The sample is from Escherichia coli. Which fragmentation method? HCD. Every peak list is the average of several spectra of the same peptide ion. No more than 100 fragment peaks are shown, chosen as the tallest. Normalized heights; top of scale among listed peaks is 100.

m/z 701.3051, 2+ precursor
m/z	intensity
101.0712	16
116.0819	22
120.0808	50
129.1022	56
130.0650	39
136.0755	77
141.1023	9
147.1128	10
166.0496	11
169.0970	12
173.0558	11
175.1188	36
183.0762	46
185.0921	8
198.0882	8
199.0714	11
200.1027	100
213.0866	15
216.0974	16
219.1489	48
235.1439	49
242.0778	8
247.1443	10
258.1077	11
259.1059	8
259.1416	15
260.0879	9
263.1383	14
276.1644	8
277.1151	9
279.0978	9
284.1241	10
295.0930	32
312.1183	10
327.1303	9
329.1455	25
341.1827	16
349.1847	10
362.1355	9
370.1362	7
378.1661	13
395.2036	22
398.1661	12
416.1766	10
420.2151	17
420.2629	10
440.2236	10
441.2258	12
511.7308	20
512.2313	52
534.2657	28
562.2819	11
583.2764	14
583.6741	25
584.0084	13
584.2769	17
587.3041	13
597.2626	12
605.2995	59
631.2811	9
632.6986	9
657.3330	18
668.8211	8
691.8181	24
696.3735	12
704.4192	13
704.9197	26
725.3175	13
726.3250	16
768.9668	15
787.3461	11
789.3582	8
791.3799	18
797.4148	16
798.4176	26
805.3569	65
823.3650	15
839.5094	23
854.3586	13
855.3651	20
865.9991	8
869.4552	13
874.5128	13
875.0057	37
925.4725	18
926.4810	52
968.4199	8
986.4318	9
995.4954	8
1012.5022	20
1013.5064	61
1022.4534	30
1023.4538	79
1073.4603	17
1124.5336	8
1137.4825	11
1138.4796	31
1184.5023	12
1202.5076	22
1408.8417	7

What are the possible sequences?
AQESY[+31.9898]WAGNSTR - almost certain

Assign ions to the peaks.
175.1188: y1, 276.1644: y2, 534.2657: y5, 605.2995: y6, 791.3799: y7, 986.4318: y8, 1073.4603: y9, 1202.5076: y10, 200.1027: b2, 329.1455: b3, 416.1766: b4, 259.1416: y2-17, 968.4199: y8-18, 1184.5023: y10-18, 183.0762: b2-17, 312.1183: b3-17, 398.1661: b4-18, 259.1059: int(GNS), 101.0712: immonium Q, 136.0755: immonium Y

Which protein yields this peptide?
5-methyltetrahydropteroyltriglutamate--homocysteine methyltransferase (metE, P25665), residues 22 to 33.

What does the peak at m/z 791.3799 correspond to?
The m/z 791.3799 peak is y7, meaning the last 7 residues (WAGNSTR), charge 1+.

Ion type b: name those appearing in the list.
b2, b3 and b4.